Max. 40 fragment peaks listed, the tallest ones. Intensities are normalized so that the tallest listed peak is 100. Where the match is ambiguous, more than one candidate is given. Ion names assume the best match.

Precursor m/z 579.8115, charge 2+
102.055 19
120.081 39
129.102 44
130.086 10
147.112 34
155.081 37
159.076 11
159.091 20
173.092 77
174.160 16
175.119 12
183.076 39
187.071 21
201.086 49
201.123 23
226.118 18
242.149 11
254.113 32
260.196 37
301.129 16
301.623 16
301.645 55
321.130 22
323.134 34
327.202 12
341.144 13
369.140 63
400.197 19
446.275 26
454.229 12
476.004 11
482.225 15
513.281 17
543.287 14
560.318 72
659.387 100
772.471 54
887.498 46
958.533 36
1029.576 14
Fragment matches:
- y1, 147.11
- y2, 260.20
- y3, 446.28
- y4, 560.32
- y5, 659.39
- y6, 772.47
- y7, 887.50
- y8, 958.53
- y9, 1029.58
- b2, 201.09
- y1-H2O, 129.10
- y1-NH3, 130.09
- y4-NH3, 543.29
- b2-H2O, 183.08
- b3-H2O, 254.11
- b4-H2O, 369.14
- b5-H2O, 482.23
- a1, 102.06
- a2, 173.09
- int AD-CO, 159.08
- int AD, 187.07
- int NW, 301.13
- int IVN, 327.20
- int VNW, 400.20
- int IVNW, 513.28
- imm(W), 159.09
Interpretation: EAADIVNWLK (confidence 99%)
Chemical formula: C53H83N13O16
Precursor error: +0.3 ppm
Backbone bonds with an ion: 9 of 9
Source protein: Protein disulfide-isomerase (p4hb.S, Q7SY98)
Residues: 121-130
Observed mass: 1157.608 Da

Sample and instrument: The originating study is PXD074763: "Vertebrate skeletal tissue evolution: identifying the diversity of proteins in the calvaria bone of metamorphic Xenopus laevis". Sample species: Xenopus laevis. Sample details: material: calvaria bone (frontoparietal); time: stage NF60 (metamorphic tadpole). The protease used was trypsin. Instrument used: Q Exactive HF-X. Fragmentation used: HCD.